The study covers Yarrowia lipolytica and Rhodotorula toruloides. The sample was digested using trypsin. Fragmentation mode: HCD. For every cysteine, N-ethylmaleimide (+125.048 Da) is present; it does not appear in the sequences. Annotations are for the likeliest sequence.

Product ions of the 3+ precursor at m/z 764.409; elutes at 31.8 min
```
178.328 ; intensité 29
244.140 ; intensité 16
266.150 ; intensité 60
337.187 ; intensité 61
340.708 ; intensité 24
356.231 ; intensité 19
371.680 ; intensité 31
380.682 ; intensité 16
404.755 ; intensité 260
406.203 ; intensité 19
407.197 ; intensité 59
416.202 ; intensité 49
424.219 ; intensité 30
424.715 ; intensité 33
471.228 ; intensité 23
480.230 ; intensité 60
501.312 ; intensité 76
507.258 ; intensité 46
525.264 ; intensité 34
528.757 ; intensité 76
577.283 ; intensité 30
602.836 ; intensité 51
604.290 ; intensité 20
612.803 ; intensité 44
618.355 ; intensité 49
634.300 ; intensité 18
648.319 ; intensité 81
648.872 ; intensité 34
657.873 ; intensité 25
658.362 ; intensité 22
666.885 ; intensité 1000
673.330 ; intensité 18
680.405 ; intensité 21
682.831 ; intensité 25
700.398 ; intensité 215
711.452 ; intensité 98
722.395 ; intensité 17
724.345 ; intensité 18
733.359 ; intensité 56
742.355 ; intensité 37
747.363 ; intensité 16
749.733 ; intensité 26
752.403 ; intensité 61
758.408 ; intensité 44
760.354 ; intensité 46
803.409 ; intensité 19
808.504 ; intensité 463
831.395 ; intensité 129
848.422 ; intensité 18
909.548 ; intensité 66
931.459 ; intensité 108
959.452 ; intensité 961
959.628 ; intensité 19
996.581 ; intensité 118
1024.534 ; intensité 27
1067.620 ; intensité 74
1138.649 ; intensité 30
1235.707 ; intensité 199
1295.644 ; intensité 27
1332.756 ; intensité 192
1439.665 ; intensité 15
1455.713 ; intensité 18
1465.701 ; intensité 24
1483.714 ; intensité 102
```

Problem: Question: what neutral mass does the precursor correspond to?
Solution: The calculation (m/z − 1.00728) × 3 returns 2290.205 Da.

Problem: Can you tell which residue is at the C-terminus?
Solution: It is lysine (K).

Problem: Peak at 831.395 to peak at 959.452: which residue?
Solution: The residue mass of glutamine (Q) is 128.059, which matches the gap of 128.057.

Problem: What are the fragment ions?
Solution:
  501.31 y4
  711.45 y6
  356.23 y6++
  808.50 y7
  404.76 y7++
  909.55 y8
  996.58 y9
  1067.62 y10
  1138.65 y11
  1235.71 y12
  618.36 y12++
  1332.76 y13
  666.89 y13++
  1024.53 y21++
  244.14 b2
  673.33 b7
  760.35 b8
  380.68 b8++
  831.40 b9
  416.20 b9++
  959.45 b10
  480.23 b10++
  528.76 b11++
  577.28 b12++
  612.80 b13++
  1295.64 b14
  648.32 b14++
  1483.71 b16
  742.36 b16++
  657.87 y13-H2O++
  658.36 y13-NH3++
  722.40 y14-NH3++
  371.68 b8-H2O++
  407.20 b9-H2O++
  471.23 b10-H2O++
  604.29 b13-NH3++
  682.83 b15-H2O++
  1465.70 b16-H2O
  733.36 b16-H2O++
  931.46 a10
  1455.71 a16
  758.41 precursor-H2O+++
  266.15 PPA internal
  337.19 PPAA internal
  424.22 PPAAS internal
  525.26 PPAAST internal

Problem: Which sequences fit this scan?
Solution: SRPSTSGSAQPPAASTPPIPTRK
How sure: 99%